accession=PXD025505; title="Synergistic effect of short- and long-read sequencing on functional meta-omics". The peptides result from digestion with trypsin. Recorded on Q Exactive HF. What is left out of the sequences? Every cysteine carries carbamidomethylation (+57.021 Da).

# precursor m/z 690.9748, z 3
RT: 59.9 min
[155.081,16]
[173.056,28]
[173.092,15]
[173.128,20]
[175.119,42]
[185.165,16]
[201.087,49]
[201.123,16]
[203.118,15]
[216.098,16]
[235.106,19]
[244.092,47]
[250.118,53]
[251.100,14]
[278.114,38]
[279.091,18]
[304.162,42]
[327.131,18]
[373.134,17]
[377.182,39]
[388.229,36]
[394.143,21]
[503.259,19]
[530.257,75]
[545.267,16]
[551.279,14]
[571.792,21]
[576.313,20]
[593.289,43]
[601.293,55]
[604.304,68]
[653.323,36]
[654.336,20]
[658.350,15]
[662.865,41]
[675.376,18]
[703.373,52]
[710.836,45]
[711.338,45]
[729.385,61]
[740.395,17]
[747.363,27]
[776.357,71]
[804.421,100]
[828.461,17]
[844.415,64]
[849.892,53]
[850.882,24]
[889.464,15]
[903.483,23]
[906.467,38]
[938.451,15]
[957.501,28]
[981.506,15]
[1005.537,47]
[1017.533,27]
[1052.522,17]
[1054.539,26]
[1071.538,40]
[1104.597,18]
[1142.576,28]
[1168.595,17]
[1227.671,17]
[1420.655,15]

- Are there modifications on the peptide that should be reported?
  No.

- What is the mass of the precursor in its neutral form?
  2069.903 Da = 3 × (m/z − 1.00728).

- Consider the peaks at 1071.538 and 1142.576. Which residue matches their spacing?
  For a gap of 71.038, the match is alanine (A), with residue mass 71.037.

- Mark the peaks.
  [(530.26, "y4+"), (776.36, "y13++"), (844.42, "y7+"), (729.39, "y6+"), (601.29, "y5+"), (849.89, "y14++"), (244.09, "b3+"), (711.34, "y12++ M+1"), (710.84, "y12++"), (304.16, "y2+"), (175.12, "y1+"), (1071.54, "y9+"), (653.32, "y11++"), (957.50, "y8+"), (173.06, "b2+"), (1142.58, "y10+"), (571.79, "y10++"), (394.14, "int(FMD)"), (373.13, "b4+"), (216.10, "a3+"), (1420.66, "y12+")]

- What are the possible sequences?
  GDAEFMDYANIDKAPEER, secure

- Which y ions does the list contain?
  y1, y2, y4, y5, y6, y7, y8, y9, y10, y11, y12, y13 and y14.

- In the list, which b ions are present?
  b2, b3 and b4.

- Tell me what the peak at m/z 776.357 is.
  It is y13++ at m/z 776.357: the last 13 residues (MDYANIDKAPEER), charge 2+.